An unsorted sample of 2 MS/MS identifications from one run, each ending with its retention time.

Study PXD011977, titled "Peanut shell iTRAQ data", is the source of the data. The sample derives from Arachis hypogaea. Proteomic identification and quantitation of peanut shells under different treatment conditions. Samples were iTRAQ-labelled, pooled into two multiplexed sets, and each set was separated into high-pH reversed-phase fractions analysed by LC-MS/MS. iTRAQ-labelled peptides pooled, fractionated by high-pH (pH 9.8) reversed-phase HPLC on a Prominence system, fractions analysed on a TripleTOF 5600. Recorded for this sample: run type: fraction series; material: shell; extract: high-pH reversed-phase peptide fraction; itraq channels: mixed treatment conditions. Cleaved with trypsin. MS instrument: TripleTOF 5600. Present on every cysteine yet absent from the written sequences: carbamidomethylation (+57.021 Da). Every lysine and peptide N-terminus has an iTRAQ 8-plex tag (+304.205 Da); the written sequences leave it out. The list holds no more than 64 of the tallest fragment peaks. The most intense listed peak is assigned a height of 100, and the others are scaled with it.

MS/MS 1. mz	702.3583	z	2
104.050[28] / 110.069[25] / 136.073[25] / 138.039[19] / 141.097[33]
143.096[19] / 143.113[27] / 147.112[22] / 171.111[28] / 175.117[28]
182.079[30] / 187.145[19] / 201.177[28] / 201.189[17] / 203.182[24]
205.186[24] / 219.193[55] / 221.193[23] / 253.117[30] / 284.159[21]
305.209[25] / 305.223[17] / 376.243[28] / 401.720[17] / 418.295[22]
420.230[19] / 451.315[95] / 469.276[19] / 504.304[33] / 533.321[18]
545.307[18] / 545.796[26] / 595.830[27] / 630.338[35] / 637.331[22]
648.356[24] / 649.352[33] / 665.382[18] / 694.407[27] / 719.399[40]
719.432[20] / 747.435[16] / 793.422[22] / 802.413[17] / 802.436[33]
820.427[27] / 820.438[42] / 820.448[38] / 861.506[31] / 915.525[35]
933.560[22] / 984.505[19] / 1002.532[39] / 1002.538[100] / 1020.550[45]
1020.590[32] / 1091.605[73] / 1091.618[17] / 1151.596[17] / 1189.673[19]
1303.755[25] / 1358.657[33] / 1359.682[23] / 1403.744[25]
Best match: AGAGSATLSMAY (confidence 0.99)
Annotation: 182.079: y1 | 253.117: y2 | 376.243: b1 | 504.304: b3 | 648.356: b5 | 719.399: b6 | 820.448: b7 | 1020.550: b9 | 1151.596: b10 | 630.338: b5-H2O | 802.436: b7-H2O | 915.525: b8-H2O | 1002.538: b9-H2O | 104.050: imm(M) | 136.073: imm(Y) | 305.209: whole tag
Elution time: 22.4 minutes

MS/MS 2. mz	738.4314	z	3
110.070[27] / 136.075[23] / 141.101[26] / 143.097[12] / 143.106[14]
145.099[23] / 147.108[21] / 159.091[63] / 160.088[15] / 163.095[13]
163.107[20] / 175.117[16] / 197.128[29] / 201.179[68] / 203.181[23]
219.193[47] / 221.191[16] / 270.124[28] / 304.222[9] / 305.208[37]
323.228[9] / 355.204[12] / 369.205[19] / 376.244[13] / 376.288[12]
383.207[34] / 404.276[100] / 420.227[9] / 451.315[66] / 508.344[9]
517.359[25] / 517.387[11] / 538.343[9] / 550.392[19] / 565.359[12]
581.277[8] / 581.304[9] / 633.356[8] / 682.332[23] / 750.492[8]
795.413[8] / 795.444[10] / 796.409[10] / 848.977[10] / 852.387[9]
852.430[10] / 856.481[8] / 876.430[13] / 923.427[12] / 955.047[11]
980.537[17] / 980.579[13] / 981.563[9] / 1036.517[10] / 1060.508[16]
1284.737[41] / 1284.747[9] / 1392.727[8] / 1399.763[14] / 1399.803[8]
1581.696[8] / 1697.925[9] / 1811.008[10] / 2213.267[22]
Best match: VLPSLN[+0.9840]GKLTGMAFR (confidence 0.99)
Annotation: 175.117: y1 | 581.277: y5 | 682.332: y6 | 795.413: y7 | 1284.737: y9 | 1399.763: y10 | 848.977: y13++ | 404.276: b1 | 517.359: b2 | 376.288: a1 | 2213.267: precursor | 305.208: whole tag
Elution time: 34.8 minutes